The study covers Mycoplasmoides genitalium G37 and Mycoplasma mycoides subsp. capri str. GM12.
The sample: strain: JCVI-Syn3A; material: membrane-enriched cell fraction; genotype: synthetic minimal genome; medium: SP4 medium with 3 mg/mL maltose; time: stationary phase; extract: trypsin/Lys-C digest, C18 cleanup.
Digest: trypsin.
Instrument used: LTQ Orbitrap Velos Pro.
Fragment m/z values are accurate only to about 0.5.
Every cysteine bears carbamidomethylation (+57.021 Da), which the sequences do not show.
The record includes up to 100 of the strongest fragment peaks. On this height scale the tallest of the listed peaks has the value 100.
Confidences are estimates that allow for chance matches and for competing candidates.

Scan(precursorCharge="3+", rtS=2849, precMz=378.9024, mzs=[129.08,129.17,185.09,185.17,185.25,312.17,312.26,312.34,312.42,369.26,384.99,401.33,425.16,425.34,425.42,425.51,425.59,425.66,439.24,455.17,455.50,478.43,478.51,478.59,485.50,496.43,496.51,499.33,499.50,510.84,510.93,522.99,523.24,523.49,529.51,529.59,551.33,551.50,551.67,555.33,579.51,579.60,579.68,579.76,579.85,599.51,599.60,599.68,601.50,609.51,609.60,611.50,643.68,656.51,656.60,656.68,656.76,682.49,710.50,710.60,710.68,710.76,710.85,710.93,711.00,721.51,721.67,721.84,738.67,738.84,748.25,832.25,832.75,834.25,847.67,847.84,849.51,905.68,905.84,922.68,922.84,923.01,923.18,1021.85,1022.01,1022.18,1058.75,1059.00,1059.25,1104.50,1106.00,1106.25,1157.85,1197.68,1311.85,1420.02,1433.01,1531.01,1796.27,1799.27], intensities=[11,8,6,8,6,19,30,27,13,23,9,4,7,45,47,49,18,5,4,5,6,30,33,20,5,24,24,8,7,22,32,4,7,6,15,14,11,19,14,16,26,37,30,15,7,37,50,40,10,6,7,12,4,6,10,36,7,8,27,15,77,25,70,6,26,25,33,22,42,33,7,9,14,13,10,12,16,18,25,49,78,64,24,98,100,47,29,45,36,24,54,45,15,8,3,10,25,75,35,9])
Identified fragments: 312.26 y2+ +HR, 425.51 y3+ +I, 922.84 y7+, 1022.01 y8+ +V, 369.26 b3+ +LVR, 579.60 b5+ +PI, 710.68 b6+ +M
Candidate sequences: {"LVRPIMIHR": "strong"}
Modifications: none | Chemical formula: C51H91N17O10S | Calculated monoisotopic mass: 1133.6856 Da | Precursor error: -0.2 ppm | Share of listed intensity explained: 16% | Protein: Threonine--tRNA ligase (thrS, A0AAE2EIW6) | Residues: 507-515 | Order not shown by the fragments: P4-I5, H8-R9